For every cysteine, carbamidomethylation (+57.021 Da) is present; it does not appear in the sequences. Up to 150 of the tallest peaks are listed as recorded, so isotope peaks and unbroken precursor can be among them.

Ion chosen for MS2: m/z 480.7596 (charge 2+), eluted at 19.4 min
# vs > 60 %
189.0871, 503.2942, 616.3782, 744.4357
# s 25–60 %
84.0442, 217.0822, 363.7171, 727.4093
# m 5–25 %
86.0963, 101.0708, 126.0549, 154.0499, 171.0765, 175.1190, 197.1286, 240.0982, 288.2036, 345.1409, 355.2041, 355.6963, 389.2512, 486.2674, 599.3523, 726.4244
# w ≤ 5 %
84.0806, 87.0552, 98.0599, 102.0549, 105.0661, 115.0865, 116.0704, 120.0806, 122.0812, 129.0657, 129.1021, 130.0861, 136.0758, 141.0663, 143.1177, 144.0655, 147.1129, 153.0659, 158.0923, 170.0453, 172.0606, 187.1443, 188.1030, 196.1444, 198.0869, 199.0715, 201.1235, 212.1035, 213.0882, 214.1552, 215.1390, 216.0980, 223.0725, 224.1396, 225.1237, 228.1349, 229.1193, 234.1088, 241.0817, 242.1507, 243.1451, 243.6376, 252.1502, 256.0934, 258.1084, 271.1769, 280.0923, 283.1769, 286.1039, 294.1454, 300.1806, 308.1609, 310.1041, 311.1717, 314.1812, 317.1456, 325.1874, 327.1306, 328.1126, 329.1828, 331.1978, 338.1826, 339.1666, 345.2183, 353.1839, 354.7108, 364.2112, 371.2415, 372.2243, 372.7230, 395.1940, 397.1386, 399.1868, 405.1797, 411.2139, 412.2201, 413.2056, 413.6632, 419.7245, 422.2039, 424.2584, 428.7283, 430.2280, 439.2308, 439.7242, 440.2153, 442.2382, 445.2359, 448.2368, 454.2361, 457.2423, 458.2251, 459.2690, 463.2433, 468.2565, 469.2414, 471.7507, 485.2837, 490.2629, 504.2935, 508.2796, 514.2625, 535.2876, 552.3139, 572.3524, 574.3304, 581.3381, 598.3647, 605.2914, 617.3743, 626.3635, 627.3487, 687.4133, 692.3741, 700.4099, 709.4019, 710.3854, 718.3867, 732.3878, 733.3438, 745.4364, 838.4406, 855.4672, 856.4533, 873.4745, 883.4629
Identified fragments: 175.1190 y1+ +R | 288.2036 y2+ +I | 389.2512 y3+ +T | 503.2942 y4+ +N | 252.1502 y4++ | 616.3782 y5+ +L | 744.4357 y6+ +Q | 873.4745 y7+ +E | 217.0822 b2+ +SE | 345.1409 b3+ +Q | 458.2251 b4+ +L | 158.0923 y1-NH3+ | 271.1769 y2-NH3+ | 371.2415 y3-H2O+ | 372.2243 y3-NH3+ | 485.2837 y4-H2O+ | 486.2674 y4-NH3+ | 243.1451 y4-H2O++ | 243.6376 y4-NH3++ | 598.3647 y5-H2O+ | 599.3523 y5-NH3+ | 300.1806 y5-NH3++ | 726.4244 y6-H2O+ | 727.4093 y6-NH3+ | 363.7171 y6-H2O++ | 364.2112 y6-NH3++ | 855.4672 y7-H2O+ | 856.4533 y7-NH3+ | 428.7283 y7-NH3++ | 199.0715 b2-H2O+ | 327.1306 b3-H2O+ | 328.1126 b3-NH3+ | 440.2153 b4-H2O+ | 189.0871 a2+ | 317.1456 a3+ | 430.2280 a4+ | 471.7507 precursor-H2O++ | 187.1443 internal TI-CO | 188.1030 internal NT-CO | 197.1286 internal TI-H2O | 198.0869 internal NT-H2O | 214.1552 internal QL-CO | 215.1390 internal TI | 216.0980 internal NT | 228.1349 internal LN | 240.0982 internal EQ-H2O | 242.1507 internal QL | 258.1084 internal EQ | 311.1717 internal LNT-H2O | 329.1828 internal LNT | 457.2423 internal QLNT | 84.0442 immonium E-H2O | 86.0963 immonium L/I | 87.0552 immonium N | 101.0708 immonium Q | 102.0549 immonium E | 504.2935 y4+ iso1 | 745.4364 y6+ iso1
Best hit: SEQLNTIR
Posterior probability: 99%
Formula: C39H69N13O15; Precursor error: +1.1 ppm; Bond coverage: 7 of 7; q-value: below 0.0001; Protein match: Protein TRIGALACTOSYLDIACYLGLYCEROL 3 (KIW84_033443, A0A9D4XVZ3); Organism: Pisum sativum; Neutral mass: 959.505 Da; Order not shown by the fragments: none

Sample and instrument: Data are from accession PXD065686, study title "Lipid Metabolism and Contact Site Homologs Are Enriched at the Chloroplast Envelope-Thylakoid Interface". Sample source (organism): Lathyrus oleraceus. Experimental condition: material: chloroplast membrane fraction; extract: sucrose gradient membrane fraction, in-gel tryptic digest. Proteins were subjected to digestion with trypsin. Measurements were performed with Orbitrap Eclipse as the instrument.